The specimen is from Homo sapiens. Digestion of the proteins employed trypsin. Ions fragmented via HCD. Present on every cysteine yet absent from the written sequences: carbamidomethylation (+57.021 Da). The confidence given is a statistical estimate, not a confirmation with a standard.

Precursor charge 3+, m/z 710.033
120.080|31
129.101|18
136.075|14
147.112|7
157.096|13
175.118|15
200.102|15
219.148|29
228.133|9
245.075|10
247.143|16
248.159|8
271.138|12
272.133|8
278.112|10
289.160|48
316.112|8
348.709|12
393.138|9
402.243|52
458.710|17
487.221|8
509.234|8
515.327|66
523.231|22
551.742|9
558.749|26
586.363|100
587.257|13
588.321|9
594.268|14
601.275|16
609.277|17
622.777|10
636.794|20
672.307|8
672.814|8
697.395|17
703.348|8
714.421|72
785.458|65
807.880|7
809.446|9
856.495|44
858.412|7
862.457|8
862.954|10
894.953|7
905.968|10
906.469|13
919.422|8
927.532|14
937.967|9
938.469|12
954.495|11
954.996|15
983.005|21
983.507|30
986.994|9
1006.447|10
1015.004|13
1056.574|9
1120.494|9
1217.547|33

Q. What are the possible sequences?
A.
#1 VGPSAM(+15.99)RLEDEAAAQALIGGR - 99%

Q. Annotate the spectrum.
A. y1 at 175.118, y3 at 289.160, y4 at 402.243, y5 at 515.327, y6 at 586.363, y7 at 714.421, y8 at 785.458, y9 at 856.495, y10 at 927.532, y11 at 1056.574, y18^2 at 937.967, y20^2 at 1015.004, b2 at 157.096, b11^2 at 601.275, b12^2 at 636.794, b13^2 at 672.307, y3-17 at 272.133, y7-17 at 697.395, y18-64^2 at 905.968, y20-64^2 at 983.005, a2 at 129.101, int AQ at 200.102, int IGG at 228.133, int ED at 245.075, int AAQ at 271.138, int DEA at 316.112, b13^2 isotope at 672.814, y18-64^2 isotope at 906.469, y18^2 isotope at 938.469, y20-64^2 isotope at 983.507

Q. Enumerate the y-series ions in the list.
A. y1, y3, y4, y5, y6, y7, y8, y9, y10, y11, y18 and y20.